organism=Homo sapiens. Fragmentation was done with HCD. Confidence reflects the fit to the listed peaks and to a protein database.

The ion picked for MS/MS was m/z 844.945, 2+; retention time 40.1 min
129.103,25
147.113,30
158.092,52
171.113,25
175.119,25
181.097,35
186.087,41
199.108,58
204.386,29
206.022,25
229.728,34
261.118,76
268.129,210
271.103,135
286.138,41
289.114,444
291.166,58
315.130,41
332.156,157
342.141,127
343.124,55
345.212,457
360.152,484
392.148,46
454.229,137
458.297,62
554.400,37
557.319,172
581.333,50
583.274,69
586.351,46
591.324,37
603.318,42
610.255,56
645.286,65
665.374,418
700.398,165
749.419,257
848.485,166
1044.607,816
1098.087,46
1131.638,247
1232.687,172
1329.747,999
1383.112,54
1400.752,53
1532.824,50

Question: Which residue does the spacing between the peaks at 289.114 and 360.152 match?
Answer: The spacing comes out at 71.038. That corresponds to alanine (A), residue mass 71.037.

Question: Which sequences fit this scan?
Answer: SSNAPTSPVVYQLPTK
Match confidence: very high, 99%
Close rivals: none

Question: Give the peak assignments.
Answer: 1329.747 = y(12)+; 1044.607 = y(9)+; 360.152 = b(4)+; 345.212 = y(3)+; 289.114 = b(3)+; 665.374 = y(12)++; 749.419 = y(6)+; 1131.638 = y(10)+; 268.129 = internal PTS-H2O; 1232.687 = y(11)+; 557.319 = y(10)-H2O++; 848.485 = y(7)+; 700.398 = internal PVVYQL; 332.156 = a(4)+; 271.103 = b(3)-H2O+; 342.141 = b(4)-H2O+; 261.118 = a(3)+; 645.286 = b(7)+; 458.297 = y(4)+; 199.108 = internal PT; 343.124 = b(4)-NH3+; 158.092 = internal NA-CO; 581.333 = internal PTSPVV; 586.351 = y(5)+; 186.087 = internal NA; 286.138 = internal PTS; 181.097 = internal PT-H2O; 147.113 = y(1)+; 129.103 = y(1)-H2O+; 171.113 = internal PT-CO

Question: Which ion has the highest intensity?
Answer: That's y(12)+ at m/z 1329.747, in other words the last 12 residues (PTSPVVYQLPTK), charge 1+.

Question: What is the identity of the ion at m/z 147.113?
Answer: m/z 147.113, ion y(1)+, the last residue (K), charge 1+.

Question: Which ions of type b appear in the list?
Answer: b3, b4 and b7.

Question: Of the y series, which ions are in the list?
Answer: y1, y3, y4, y5, y6, y7, y9, y10, y11 and y12.